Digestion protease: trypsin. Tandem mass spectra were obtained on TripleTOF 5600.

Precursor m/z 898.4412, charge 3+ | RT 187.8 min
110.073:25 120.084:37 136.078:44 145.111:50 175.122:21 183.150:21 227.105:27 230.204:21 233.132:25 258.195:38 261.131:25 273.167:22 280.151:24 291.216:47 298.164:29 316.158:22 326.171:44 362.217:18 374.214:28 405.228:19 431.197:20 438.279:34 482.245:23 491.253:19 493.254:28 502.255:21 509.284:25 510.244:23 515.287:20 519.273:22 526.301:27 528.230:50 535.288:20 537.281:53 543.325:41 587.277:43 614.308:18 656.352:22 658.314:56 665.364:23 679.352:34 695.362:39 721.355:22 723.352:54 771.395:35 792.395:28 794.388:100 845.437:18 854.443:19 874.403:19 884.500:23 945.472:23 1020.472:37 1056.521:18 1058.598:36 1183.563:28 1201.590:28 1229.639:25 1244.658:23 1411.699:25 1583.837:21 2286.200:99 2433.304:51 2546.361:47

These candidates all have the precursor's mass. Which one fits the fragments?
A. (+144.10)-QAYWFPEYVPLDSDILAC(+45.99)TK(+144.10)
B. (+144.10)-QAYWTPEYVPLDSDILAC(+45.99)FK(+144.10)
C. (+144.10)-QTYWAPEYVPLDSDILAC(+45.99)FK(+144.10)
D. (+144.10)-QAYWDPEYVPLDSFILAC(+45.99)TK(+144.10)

C, sequence (+144.10)-QTYWAPEYVPLDSDILAC(+45.99)FK(+144.10).

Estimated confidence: almost certain, 99%
Fragment annotation: y1 +K(+144.10) 291.22; y2 +F 438.28; y3 +C(+45.99) 587.28; y4 +A 658.31; y5 +L 771.40; y6 +I 884.50; y9 +DSD 1201.59; y11 +PL 1411.70; b1 +(+144.10)-Q 273.17; b2 +T 374.21; b3 +Y 537.28; b4 +W 723.35; b5 +A 794.39; b7 +PE 1020.47; b8 +Y 1183.56; y7-H2O²⁺ 491.25; b3-H2O 519.27; b6-NH3 874.40; a3 509.28; a4 695.36; internal-PLD 326.17; internal-PLDSD 528.23; immonium F 120.08; immonium Y 136.08